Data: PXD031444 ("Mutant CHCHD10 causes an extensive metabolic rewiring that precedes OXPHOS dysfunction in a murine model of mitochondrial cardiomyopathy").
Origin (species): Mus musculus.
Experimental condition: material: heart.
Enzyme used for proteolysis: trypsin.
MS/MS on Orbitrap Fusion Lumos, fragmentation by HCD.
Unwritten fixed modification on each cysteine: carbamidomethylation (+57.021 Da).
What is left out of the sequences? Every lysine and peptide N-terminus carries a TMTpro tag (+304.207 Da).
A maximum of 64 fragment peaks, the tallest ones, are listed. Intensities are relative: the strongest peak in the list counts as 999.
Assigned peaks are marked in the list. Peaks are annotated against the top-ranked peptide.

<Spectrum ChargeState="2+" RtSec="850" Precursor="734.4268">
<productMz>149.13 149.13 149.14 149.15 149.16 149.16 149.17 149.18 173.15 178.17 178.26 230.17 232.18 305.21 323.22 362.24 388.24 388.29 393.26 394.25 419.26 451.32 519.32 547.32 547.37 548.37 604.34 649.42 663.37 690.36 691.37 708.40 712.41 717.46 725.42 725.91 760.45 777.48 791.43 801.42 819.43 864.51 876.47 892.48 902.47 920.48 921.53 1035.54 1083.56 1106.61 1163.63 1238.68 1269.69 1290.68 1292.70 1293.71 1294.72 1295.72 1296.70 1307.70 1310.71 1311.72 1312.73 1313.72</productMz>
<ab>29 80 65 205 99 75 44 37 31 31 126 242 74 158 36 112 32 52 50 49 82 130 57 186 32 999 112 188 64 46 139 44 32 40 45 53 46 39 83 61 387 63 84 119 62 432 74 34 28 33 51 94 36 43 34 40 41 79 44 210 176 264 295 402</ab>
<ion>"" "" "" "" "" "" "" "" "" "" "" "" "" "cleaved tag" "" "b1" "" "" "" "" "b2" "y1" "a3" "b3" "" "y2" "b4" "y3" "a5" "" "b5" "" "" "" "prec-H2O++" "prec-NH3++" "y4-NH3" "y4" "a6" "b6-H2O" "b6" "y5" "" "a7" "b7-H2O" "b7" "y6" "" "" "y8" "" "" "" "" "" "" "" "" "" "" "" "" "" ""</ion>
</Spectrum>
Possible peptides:
1. GGQGSQTPK 0.99
Modifications: only the fixed ones | Formula: C50[13C]14H108N14[15N]4O20 | Mass error: +3.5 ppm | Explained intensity: 51% | Backbone bonds with an ion: 8 of 8 | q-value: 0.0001 | Source protein: Proton-coupled zinc antiporter SLC30A9, mitochondrial (Slc30a9, Q5IRJ6) | Protein positions: 72-80 | Protein's organism: Mus musculus | Precursor neutral mass: 1466.839 Da | Residues whose order the peaks leave open: none